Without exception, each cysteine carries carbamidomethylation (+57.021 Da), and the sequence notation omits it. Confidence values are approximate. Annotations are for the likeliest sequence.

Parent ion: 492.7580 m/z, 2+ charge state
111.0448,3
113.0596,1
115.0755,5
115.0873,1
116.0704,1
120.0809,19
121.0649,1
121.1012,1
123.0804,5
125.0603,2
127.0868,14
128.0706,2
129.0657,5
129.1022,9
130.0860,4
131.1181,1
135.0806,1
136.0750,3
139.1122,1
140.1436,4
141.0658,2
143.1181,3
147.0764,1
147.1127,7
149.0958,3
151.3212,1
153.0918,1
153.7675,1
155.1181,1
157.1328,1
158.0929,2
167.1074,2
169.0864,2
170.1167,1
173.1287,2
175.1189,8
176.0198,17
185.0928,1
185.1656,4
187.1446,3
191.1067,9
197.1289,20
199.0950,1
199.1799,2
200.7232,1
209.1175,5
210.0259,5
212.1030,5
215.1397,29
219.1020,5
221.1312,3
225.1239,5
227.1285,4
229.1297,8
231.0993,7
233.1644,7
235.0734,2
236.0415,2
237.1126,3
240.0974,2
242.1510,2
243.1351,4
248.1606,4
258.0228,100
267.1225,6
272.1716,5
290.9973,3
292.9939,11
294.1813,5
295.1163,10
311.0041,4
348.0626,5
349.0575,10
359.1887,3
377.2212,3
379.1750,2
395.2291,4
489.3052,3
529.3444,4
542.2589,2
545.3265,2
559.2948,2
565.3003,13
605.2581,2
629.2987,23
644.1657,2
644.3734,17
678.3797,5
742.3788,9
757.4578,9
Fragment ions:
a2: 215.1397
y5: 629.2987
imm. F: 120.0809
y5-CH4SO: 565.3003
y6: 742.3788
y1-H2O: 129.1022
y1: 147.1127
y2: 294.1813
b2-H2O: 225.1239
y6-CH4SO: 678.3797
y1-NH3: 130.0860
b2: 243.1351
y3: 395.2291
y3-H2O: 377.2212
y4: 542.2589
Ranked matches: {"ELLSM[+15.9949]TFK": "very strong, 99%"}
Modifications: oxidation on M5
Chemical formula: C44H73N9O14S
Calculated mass: 983.4998 Da
Mass error: +1.7 ppm
Share of listed intensity explained: 26%
Bond coverage: 6 of 7

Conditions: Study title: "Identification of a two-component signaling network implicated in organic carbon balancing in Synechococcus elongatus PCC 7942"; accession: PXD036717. The sample material stems from Synechococcus elongatus PCC 7942 = FACHB-805. Sample conditions: strain: PCC 7942; material: cells; genotype: sucrose export strain (CscB-SPS); extract: streptavidin-enriched biotinylated proteins; comparison: ManS-APEX2 bait versus parent strain without fusion. Digestion of the proteins employed trypsin. Instrument | Q Exactive. Where isotope peaks gave a fragment's charge, it was converted to its singly charged m/z.